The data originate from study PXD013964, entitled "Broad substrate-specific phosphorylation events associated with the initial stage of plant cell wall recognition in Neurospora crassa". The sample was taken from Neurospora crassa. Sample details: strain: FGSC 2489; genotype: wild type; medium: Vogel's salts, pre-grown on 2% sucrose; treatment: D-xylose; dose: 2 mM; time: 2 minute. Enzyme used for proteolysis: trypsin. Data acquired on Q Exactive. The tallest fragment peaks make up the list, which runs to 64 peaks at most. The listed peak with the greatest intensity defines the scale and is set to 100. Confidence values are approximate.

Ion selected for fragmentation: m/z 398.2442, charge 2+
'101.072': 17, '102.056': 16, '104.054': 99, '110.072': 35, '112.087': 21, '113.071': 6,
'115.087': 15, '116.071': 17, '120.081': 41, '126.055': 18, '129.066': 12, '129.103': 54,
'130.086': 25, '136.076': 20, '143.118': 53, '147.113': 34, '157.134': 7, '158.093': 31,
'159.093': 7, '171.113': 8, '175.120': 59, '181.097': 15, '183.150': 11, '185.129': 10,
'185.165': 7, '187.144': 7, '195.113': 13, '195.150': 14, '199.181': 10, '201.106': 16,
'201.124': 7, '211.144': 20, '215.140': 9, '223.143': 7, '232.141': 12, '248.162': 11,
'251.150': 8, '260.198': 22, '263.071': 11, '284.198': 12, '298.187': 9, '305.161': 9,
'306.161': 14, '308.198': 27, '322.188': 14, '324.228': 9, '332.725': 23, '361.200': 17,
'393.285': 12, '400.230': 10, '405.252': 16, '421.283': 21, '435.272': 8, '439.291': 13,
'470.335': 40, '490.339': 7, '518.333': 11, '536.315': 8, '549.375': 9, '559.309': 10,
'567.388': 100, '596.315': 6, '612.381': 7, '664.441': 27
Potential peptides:
1. MPPPIIK (confidence 0.99)
Calculated monoisotopic mass: 794.4724 Da
Bonds covered: 5 of 6
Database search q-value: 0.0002
Protein's organism: Neurospora crassa
Neutral mass: 794.474 Da
Order not shown by the fragments: P4-I5
Peak labels: 104.054 (imm(M)), 129.103 (y1-H2O), 130.086 (y1-NH3), 147.113 (y1), 201.106 (a2), 260.198 (y2), 284.198 (y5++), 308.198 (internal PPI), 324.228 (internal PII), 332.725 (y6++), 405.252 (internal PPPI), 421.283 (internal PPII), 470.335 (y4), 518.333 (internal PPPII), 567.388 (y5), 664.441 (y6)